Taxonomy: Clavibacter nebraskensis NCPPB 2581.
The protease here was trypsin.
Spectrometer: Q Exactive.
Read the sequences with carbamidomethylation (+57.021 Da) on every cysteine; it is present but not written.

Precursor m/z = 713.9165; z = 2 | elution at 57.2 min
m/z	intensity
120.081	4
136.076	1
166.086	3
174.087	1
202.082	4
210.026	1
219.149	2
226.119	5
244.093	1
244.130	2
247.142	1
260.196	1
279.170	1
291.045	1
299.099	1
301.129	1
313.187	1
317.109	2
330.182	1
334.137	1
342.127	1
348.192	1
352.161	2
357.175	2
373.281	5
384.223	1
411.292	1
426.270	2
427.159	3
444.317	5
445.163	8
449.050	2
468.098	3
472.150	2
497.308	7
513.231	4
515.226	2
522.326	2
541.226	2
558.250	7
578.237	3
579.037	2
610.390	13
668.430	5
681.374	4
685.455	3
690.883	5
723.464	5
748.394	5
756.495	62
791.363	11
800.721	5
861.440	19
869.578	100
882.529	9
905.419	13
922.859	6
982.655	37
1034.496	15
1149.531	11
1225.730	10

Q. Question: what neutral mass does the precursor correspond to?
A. Using (m/z − 1.00728) × 2, the mass is 1425.818 Da.

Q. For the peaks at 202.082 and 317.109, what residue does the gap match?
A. Spacing 115.027 -> aspartate (D), residue mass 115.027.

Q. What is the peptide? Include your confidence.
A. NSDQLIAQLALLK
Estimated probability: 99%
Also possible: none

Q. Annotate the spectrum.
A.
869.58 y8
756.50 y7
982.66 y9
445.16 b4
558.25 b5
444.32 y4
373.28 y3
668.43 y6-NH3
202.08 b2
685.46 y6
427.16 b4-H2O
541.23 b5-NH3
317.11 b3
426.27 internal QLIA
357.18 internal DQL
174.09 a2
299.10 b3-H2O
411.29 internal LALL
260.20 y2
313.19 internal IAQ
384.22 internal AQLA
244.09 internal DQ

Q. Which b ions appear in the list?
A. b2, b3, b4 and b5.

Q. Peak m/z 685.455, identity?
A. The peak at m/z 685.455 is the ion y6, which here means the last 6 residues (QLALLK), charge 1+.

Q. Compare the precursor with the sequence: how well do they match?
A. The calculated m/z equals 713.9168; accordingly, the error equals -0.5 ppm.

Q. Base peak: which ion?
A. That's y8 at m/z 869.578, in other words the last 8 residues (IAQLALLK), charge 1+.